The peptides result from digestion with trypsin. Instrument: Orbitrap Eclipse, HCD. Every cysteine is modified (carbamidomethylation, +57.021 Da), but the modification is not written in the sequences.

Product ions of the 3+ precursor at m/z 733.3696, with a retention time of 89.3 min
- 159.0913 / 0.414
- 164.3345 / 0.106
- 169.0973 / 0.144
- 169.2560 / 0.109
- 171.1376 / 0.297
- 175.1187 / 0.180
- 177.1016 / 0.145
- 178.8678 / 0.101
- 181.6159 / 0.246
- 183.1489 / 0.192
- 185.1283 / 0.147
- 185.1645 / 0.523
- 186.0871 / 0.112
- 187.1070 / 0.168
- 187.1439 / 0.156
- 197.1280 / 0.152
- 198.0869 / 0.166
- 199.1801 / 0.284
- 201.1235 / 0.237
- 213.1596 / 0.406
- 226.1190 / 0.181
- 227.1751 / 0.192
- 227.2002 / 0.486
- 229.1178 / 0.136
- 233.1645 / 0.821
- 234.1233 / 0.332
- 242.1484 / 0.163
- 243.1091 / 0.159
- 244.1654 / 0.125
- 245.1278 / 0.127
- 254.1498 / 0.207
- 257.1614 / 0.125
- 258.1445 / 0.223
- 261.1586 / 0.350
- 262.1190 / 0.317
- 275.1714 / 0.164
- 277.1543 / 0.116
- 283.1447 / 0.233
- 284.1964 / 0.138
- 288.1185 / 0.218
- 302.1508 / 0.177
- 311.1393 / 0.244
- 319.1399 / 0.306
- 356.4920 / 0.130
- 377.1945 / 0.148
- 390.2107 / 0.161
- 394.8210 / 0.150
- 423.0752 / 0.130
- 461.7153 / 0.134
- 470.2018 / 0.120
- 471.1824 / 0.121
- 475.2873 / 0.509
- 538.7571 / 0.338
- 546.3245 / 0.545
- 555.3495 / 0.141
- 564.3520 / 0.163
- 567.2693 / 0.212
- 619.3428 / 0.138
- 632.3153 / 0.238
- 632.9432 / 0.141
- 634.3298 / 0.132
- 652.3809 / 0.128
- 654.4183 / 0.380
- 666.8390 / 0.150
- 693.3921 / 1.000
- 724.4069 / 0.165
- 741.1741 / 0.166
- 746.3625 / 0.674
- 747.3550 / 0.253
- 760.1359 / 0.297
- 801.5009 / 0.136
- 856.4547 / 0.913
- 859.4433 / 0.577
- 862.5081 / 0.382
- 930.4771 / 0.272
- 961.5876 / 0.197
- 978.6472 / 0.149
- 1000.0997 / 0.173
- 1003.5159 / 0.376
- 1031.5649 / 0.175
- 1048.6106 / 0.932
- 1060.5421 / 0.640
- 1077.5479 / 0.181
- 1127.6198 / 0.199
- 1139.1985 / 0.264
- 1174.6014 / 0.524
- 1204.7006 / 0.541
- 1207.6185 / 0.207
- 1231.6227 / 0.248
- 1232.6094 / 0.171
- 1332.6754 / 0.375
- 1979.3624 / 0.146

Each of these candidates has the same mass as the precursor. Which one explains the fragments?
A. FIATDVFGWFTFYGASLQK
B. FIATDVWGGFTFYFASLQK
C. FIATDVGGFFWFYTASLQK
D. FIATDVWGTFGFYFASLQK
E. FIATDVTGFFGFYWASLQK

Option D: FIATDVWGTFGFYFASLQK.

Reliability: very high, 99%
Peak labels:
- immonium W, 159.0913
- a2, 233.1645
- y2-H2O, 257.1614
- y2-NH3, 258.1445
- b2, 261.1586
- y2, 275.1714
- ATD internal, 288.1185
- y4, 475.2873
- y5, 546.3245
- y6, 693.3921
- y7, 856.4547
- y8, 1003.5159
- y9, 1060.5421
- y10, 1207.6185
Likely interfering peptide: VLASGLLLVTGPFALNSCPLR (3+, m/z 733.42): y1 175.1187, b2 213.1596, b3 284.1964, y5 632.3153, b7 654.4183, y6 746.3625, y7 859.4433, y8 930.4771, y9 1077.5479, y10 1174.6014, y11 1231.6227, y12 1332.6754